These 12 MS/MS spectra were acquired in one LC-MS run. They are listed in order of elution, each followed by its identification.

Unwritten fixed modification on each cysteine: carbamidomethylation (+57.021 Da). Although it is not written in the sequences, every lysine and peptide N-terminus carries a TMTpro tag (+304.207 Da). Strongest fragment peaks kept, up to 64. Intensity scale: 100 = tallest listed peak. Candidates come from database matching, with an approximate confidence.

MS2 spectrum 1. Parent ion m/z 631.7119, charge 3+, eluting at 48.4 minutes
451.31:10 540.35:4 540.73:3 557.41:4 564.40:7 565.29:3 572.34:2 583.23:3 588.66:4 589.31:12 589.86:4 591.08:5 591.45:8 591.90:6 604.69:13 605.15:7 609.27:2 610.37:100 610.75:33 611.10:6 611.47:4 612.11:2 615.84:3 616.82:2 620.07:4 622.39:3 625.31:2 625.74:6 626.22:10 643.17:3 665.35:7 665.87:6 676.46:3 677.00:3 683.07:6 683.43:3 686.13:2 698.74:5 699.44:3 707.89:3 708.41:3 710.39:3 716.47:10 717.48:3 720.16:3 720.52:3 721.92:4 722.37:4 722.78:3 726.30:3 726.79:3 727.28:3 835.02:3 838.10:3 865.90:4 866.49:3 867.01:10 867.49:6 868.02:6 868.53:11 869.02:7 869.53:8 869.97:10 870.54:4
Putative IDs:
  RGVVPPASNM(+15.99)LK [90%]
Source protein: Cysteine-rich secretory protein 1 (CRISP1, Q9XSD3)
Peak annotations: 451.31 [y_1 +K] | 564.40 [y_2 +L] | 716.47 [b_4] | 589.31 [y_8²⁺ or a_3] | 565.29 [y_2 13C] | 717.48 [b_4 13C]

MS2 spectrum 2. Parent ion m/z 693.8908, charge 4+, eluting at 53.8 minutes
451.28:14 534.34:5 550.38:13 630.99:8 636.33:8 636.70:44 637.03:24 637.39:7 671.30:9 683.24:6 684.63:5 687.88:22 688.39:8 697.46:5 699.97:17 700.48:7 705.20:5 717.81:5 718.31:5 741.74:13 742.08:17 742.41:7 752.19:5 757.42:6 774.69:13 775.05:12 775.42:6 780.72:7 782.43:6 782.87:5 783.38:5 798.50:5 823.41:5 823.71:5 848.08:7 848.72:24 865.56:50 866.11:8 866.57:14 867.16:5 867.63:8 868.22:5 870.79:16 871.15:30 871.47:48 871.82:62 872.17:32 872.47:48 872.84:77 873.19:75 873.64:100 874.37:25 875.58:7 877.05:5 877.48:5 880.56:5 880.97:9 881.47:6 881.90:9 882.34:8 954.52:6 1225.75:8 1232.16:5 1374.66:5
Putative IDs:
  HRPQCFEDTKPAFVK [99%]
Peak annotations: 451.28 [y_1 +K] | 550.38 [y_2 +V] | 697.46 [y_3 +F] | 865.56 [y_5 +PA] | 699.97 [y_7²⁺ +TK] | 757.42 [y_8²⁺ +D] | 823.41 [b_4] | 1374.66 [b_8] | 687.88 [b_8²⁺] | 954.52 [b_10²⁺ +TK] | 636.70 [b_10³⁺] | 742.08 [b_13³⁺ +PAF] | 775.05 [b_14³⁺ +V]

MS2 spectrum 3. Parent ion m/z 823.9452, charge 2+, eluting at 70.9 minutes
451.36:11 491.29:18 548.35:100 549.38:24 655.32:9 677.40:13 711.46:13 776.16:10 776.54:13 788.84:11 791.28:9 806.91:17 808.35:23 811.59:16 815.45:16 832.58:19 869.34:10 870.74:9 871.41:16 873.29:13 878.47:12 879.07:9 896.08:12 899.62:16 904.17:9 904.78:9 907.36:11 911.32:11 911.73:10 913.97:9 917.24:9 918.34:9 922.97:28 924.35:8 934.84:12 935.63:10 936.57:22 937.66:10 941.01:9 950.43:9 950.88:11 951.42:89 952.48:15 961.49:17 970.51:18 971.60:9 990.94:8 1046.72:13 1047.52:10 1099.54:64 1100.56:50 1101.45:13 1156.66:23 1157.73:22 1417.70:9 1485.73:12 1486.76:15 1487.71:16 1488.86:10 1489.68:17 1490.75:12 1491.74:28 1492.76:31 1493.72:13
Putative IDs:
  WGYCVEPK [99%]
Peak annotations: 451.36 [y_1 +K] | 677.40 [y_3 +EP] | 776.54 [y_4 +V] | 936.57 [y_5 +C] | 1156.66 [y_7 +GY] | 491.29 [b_1 +W] | 711.46 [b_3 +GY] | 871.41 [b_4 +C] | 970.51 [b_5 +V] | 548.35 [y_2 or b_2] | 1099.54 [y_6 or b_6] | 937.66 [y_5 13C] | 971.60 [b_5 13C]

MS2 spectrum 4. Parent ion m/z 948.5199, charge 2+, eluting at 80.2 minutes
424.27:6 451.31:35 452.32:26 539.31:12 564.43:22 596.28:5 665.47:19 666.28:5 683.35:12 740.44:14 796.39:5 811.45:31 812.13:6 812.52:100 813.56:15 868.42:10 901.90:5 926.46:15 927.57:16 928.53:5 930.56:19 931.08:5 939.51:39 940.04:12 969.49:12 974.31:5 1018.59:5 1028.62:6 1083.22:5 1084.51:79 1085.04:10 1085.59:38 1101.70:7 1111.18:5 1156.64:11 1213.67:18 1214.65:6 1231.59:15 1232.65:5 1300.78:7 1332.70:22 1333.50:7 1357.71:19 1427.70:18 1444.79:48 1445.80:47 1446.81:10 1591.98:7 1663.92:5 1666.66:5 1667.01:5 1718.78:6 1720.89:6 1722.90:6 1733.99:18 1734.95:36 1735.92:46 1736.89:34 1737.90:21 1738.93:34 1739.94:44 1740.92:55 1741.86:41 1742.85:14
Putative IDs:
  FSGSGAGTDFTLK [99%]
Peak annotations: 451.31 [y_1 +K] | 564.43 [y_2 +L] | 665.47 [y_3 +T] | 812.52 [y_4 +F] | 927.57 [y_5 +D] | 1028.62 [y_6 +T] | 1085.59 [y_7 +G] | 1156.64 [y_8 +A] | 1213.67 [y_9 +G] | 1300.78 [y_10 +S] | 1357.71 [y_11 +G] | 1444.79 [y_12 +S] | 452.32 [b_1 +F] | 539.31 [b_2 +S] | 596.28 [b_3 +G] | 683.35 [b_4 +S] | 740.44 [b_5 +G] | 811.45 [b_6 +A] | 868.42 [b_7 +G] | 969.49 [b_8 +T] | 1084.51 [b_9 +D] | 1231.59 [b_10 +F] | 1332.70 [b_11 +T] | 424.27 [a_1] | 1427.70 [b_12-H2O or y_12-NH3] | 939.51 [precursor-H2O²⁺] | 666.28 [y_3 13C] | 813.56 [y_4 13C] | 928.53 [y_5 13C] | 1214.65 [y_9 13C] | 1232.65 [b_10 13C]

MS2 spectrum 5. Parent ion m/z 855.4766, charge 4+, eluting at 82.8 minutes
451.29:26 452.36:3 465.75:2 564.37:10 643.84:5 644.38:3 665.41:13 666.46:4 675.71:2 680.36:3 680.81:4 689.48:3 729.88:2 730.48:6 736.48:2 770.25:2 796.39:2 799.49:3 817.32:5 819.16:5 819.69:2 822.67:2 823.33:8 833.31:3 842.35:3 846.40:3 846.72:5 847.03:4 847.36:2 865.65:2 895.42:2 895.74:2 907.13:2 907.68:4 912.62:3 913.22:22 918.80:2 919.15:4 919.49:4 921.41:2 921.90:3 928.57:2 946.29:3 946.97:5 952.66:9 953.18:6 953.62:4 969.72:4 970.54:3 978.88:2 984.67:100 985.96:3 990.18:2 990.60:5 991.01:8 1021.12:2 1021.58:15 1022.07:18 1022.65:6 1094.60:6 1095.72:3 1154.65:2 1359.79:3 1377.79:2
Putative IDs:
  AIQLSYNPDESSKPNTIDTATLK [90%]
Peak annotations: 451.29 [y_1 +K] | 564.37 [y_2 +L] | 665.41 [y_3 +T] | 736.48 [y_4 +A] | 952.66 [y_6 +DT] | 730.48 [b_4] | 1094.60 [b_7 +SYN] | 1021.58 [b_13²⁺] | 1359.79 [y_10-H2O] | 799.49 [b_5-H2O] | 452.36 [y_1 13C] | 666.46 [y_3 13C] | 1095.72 [b_7 13C]

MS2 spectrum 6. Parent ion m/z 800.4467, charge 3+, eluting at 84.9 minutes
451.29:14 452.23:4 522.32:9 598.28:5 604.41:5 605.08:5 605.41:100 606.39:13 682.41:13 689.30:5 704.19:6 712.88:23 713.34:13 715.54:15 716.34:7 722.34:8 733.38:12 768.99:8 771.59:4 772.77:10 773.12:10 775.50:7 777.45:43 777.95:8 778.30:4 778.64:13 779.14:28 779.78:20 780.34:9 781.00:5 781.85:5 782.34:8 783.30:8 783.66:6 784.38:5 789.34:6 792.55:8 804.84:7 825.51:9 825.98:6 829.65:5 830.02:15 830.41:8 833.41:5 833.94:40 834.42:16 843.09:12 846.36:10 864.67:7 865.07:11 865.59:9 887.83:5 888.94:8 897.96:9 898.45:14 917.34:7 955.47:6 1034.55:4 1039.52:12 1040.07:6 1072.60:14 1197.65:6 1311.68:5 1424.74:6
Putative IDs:
  LQTQQMYNLELQPGK [99%]
Peak annotations: 451.29 [y_1 +K] | 605.41 [y_3 +PG] | 733.38 [y_4 +Q] | 846.36 [y_5 +L] | 775.50 [b_4] | 1034.55 [b_6 +QM] | 1197.65 [b_7 +Y] | 1311.68 [b_8 +N] | 1424.74 [b_9 +L] | 712.88 [b_9²⁺] | 777.45 [b_10²⁺ +E] | 833.94 [b_11²⁺ +L] | 898.45 [b_12²⁺ +Q] | 715.54 [y_4-H2O] | 888.94 [b_12-H2O²⁺] | 452.23 [y_1 13C] | 606.39 [y_3 13C]

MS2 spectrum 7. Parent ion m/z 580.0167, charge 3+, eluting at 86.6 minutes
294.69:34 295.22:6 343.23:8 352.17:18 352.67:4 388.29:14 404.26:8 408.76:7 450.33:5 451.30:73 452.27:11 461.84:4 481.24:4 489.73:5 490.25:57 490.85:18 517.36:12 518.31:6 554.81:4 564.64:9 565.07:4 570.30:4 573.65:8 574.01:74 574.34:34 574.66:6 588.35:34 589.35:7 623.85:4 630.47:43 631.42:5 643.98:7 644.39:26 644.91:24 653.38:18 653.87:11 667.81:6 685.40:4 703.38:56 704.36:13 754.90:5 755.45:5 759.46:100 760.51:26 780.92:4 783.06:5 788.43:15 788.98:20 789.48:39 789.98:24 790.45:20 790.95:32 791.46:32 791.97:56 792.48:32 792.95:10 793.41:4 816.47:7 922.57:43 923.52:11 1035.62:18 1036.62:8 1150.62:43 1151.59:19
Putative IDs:
  VILEYIDHK [99%]
Peak annotations: 451.30 [y_1 +K] | 588.35 [y_2 +H] | 294.69 [y_2²⁺] | 703.38 [y_3 +D] | 352.17 [y_3²⁺] | 816.47 [y_4 +I] | 408.76 [y_4²⁺] | 490.25 [y_5²⁺ +Y] | 554.81 [y_6²⁺ +E] | 667.81 [y_8²⁺ +IL] | 404.26 [b_1 +V] | 517.36 [b_2 +I] | 630.47 [b_3 +L] | 759.46 [b_4 +E] | 922.57 [b_5 +Y] | 461.84 [b_5²⁺] | 1035.62 [b_6 +I] | 1150.62 [b_7 +D] | 644.39 [b_8²⁺ +H] | 570.30 [y_2-H2O] | 685.40 [y_3-H2O] | 481.24 [y_5-H2O²⁺] | 574.01 [precursor-H2O³⁺] | 452.27 [y_1 13C] | 589.35 [y_2 13C] | 631.42 [b_3 13C] | 704.36 [y_3 13C] | 760.51 [b_4 13C] | 923.52 [b_5 13C] | 1036.62 [b_6 13C] | 1151.59 [b_7 13C]

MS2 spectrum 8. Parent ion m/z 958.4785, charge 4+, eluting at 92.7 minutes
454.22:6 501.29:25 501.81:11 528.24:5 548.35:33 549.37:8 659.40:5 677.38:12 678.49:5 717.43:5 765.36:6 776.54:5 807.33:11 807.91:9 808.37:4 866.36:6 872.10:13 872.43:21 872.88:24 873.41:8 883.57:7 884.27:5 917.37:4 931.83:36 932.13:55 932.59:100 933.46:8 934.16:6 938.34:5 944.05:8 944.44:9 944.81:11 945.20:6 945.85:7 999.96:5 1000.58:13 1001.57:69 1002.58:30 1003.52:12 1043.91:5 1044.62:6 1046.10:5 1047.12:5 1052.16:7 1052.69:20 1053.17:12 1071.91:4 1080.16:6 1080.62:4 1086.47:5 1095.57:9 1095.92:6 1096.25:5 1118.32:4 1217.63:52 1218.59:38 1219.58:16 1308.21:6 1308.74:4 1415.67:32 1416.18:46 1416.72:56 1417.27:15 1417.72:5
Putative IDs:
  LFDYCDVPQCAASSFDCGKPQVEPK [90%]
Source protein: Plasminogen (PLG, P12545)
Peak annotations: 548.35 [y_2 +PK] | 677.38 [y_3 +E] | 776.54 [y_4 +V] | 1001.57 [y_6 +PQ] | 501.29 [y_6²⁺] | 717.43 [y_7²⁺ +K] | 883.57 [y_10²⁺ +DCG] | 1000.58 [y_12²⁺ +SF] | 872.43 [y_18³⁺] | 1217.63 [b_7] | 872.88 [b_12²⁺] | 1415.67 [b_19²⁺] | 659.40 [y_3-H2O] | 549.37 [y_2 13C] | 678.49 [y_3 13C] | 1002.58 [y_6 13C] | 1218.59 [b_7 13C]

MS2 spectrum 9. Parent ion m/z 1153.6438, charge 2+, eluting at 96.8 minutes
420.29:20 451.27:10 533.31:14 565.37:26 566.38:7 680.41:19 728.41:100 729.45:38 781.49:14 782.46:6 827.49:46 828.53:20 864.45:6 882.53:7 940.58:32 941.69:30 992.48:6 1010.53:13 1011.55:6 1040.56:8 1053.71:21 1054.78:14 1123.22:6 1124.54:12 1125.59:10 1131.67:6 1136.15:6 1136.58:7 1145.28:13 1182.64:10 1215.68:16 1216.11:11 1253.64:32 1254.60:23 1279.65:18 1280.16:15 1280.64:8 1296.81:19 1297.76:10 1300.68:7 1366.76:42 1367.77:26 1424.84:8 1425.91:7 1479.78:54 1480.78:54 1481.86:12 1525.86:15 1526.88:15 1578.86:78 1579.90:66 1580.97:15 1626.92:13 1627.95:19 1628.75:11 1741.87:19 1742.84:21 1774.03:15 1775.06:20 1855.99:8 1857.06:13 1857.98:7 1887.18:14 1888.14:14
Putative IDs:
  DIFTTQNELLVYNK [99%]
Peak annotations: 451.27 [y_1 +K] | 565.37 [y_2 +N] | 728.41 [y_3 +Y] | 827.49 [y_4 +V] | 940.58 [y_5 +L] | 1053.71 [y_6 +L] | 1182.64 [y_7 +E] | 1296.81 [y_8 +N] | 1424.84 [y_9 +Q] | 1525.86 [y_10 +T] | 1626.92 [y_11 +T] | 1774.03 [y_12 +F] | 1887.18 [y_13 +I] | 420.29 [b_1 +D] | 533.31 [b_2 +I] | 680.41 [b_3 +F] | 781.49 [b_4 +T] | 882.53 [b_5 +T] | 1010.53 [b_6 +Q] | 1124.54 [b_7 +N] | 1253.64 [b_8 +E] | 1366.76 [b_9 +L] | 1479.78 [b_10 +L] | 1578.86 [b_11 +V] | 1741.87 [b_12 +Y] | 1855.99 [b_13 +N] | 1279.65 [y_8-NH3] | 864.45 [b_5-H2O] | 992.48 [b_6-H2O] | 566.38 [y_2 13C] | 729.45 [y_3 13C] | 782.46 [b_4 13C] | 828.53 [y_4 13C] | 1011.55 [b_6 13C] | 1054.78 [y_6 13C] | 1125.59 [b_7 13C] | 1254.60 [b_8 13C] | 1297.76 [y_8 13C] | 1367.77 [b_9 13C] | 1425.91 [y_9 13C] | 1480.78 [b_10 13C] | 1526.88 [y_10 13C] | 1579.90 [b_11 13C] | 1742.84 [b_12 13C] | 1888.14 [y_13 13C]

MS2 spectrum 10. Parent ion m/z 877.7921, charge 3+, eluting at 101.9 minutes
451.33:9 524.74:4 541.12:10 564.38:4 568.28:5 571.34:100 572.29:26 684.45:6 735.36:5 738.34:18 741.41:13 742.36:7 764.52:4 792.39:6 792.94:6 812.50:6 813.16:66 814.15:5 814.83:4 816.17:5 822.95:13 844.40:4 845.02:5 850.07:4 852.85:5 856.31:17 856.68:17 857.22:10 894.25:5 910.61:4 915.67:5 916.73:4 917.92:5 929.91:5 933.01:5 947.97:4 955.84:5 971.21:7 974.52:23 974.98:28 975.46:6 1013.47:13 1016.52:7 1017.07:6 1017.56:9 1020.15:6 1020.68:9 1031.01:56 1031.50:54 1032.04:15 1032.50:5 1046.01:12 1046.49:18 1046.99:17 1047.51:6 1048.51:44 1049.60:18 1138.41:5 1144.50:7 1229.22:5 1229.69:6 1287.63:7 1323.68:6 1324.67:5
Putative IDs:
  CSWPGGVPAASLQFQGLPEGIR [90%]
Source protein: V-set and immunoglobulin domain containing 10 like (VSIG10L, F7DFE6)
Peak annotations: 571.34 [y_5] | 684.45 [y_6 +L] | 741.41 [y_7 +G] | 1016.52 [y_9 +FQ] | 1144.50 [y_10 +Q] | 792.39 [y_15²⁺] | 738.34 [b_3 +CSW] | 1048.51 [b_7] | 1287.63 [b_10 +PAA] | 974.98 [b_16²⁺] | 1031.01 [b_17²⁺ +L] | 1229.22 [b_21²⁺] | 572.29 [y_5 13C] | 742.36 [y_7 13C] | 1049.60 [b_7 13C]

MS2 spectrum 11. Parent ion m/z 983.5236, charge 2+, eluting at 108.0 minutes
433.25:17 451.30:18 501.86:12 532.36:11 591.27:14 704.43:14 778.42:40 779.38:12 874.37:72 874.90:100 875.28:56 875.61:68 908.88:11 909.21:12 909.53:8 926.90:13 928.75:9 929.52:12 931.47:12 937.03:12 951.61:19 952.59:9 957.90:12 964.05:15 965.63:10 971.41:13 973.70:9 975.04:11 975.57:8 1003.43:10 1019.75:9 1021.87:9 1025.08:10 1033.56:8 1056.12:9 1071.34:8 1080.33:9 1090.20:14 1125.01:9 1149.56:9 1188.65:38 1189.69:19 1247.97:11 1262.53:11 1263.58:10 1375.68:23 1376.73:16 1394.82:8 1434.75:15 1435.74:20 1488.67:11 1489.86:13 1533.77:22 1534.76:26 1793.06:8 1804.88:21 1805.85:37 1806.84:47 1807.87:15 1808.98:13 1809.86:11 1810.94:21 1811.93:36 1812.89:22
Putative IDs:
  QVMDH(+15.99)AFLLLSSER [95%]
  QVM(+15.99)DHAFLLLSSER [5%]
Peak annotations (first sequence): 591.27 [y_5] | 704.43 [y_6 +L] | 1188.65 [y_10] | 1434.75 [y_12 +MD] | 1533.77 [y_13 +V] | 433.25 [b_1 +Q] | 532.36 [b_2 +V] | 778.42 [b_4 +MD] | 931.47 [b_5 +H(+15.99)] | 1149.56 [b_7 +AF] | 1262.53 [b_8 +L] | 1375.68 [b_9 +L] | 1488.67 [b_10 +L] | 779.38 [b_4 13C] | 1189.69 [y_10 13C] | 1263.58 [b_8 13C] | 1376.73 [b_9 13C] | 1534.76 [y_13 13C]

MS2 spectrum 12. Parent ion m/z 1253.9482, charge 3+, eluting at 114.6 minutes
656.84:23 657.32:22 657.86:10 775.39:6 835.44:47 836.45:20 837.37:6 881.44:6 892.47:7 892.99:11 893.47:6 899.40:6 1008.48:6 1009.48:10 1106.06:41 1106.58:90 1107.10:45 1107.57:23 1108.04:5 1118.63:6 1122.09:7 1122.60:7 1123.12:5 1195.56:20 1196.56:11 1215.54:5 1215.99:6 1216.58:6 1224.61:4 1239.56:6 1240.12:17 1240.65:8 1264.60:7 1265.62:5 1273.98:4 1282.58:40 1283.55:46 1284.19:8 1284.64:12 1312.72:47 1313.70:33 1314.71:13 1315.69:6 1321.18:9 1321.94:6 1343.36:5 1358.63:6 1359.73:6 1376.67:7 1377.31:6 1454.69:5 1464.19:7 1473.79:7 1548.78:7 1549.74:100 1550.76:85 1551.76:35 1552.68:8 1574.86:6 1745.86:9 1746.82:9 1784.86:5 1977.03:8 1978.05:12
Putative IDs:
  CTEEGQWSPGIPVCAPITCPPPSVPMFATLR [90%]
Peak annotations: 835.44 [y_7] | 1118.63 [y_10 +PSV] | 1312.72 [y_12 +PP] | 656.84 [y_12²⁺] | 892.47 [y_16²⁺] | 1008.48 [y_18²⁺ +CA] | 1106.06 [y_20²⁺ +PV] | 1240.12 [y_23²⁺ +PGI] | 1283.55 [y_24²⁺ +S] | 1376.67 [y_25²⁺ +W] | 881.44 [b_5] | 1009.48 [b_6 +Q] | 1195.56 [b_7 +W] | 1282.58 [b_8 +S] | 1549.74 [b_11 +PGI] | 1745.86 [b_13 +PV] | 1977.03 [b_15 +CA] | 1224.61 [b_19²⁺] | 836.45 [y_7 13C] | 1196.56 [b_7 13C] | 1313.70 [y_12 13C] | 1550.76 [b_11 13C] | 1746.82 [b_13 13C]

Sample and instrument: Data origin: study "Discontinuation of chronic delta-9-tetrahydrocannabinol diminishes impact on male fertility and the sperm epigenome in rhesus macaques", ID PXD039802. Sample source (organism): Macaca mulatta. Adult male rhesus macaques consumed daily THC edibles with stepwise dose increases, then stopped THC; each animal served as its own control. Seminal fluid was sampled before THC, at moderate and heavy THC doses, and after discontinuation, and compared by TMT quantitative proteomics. Sample details: run type: fraction series; material: seminal fluid; mixed conditions: pre-THC, moderate THC, heavy THC and post-discontinuation samples plus pooled reference. Peptides were produced with trypsin as the protease. Spectrometer: Orbitrap Fusion. The fragment scans are low resolution (about ±0.5 m/z).